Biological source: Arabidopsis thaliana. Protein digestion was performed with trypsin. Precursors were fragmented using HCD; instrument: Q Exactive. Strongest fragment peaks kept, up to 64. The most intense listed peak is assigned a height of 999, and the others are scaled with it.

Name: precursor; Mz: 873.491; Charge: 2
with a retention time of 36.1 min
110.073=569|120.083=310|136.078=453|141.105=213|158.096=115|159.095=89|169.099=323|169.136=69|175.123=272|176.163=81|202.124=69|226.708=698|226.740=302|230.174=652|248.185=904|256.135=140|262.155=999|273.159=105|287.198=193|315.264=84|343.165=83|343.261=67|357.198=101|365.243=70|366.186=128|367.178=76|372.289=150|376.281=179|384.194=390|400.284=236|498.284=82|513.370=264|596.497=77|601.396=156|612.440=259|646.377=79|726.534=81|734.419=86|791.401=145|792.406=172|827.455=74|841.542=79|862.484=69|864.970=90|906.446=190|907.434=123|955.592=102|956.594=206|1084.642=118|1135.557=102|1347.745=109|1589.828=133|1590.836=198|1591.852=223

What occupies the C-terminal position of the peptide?
Arginine [R].

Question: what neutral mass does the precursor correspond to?
It is 1744.967 Da, since (m/z − 1.00728) × 2 gives that value.

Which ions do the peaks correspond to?
m/z 175.12: y1 +R
m/z 262.16: y2 +S
m/z 791.40: y7
m/z 906.45: y8 +D
m/z 287.20: b1 +[TMT6plex]-G
m/z 400.28: b2 +L
m/z 513.37: b3 +L
m/z 612.44: b4 +V
m/z 955.59: b7 +IDD
m/z 1084.64: b8 +E
m/z 158.10: y1-NH3
m/z 372.29: a2
m/z 864.97: p-NH3^2
m/z 230.17: cleaved tag
m/z 907.43: y8 iso1

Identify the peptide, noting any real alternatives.
[TMT6plex]-GLLVIDDELATDSR
Certainty: very high

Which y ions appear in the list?
y1, y2, y7 and y8.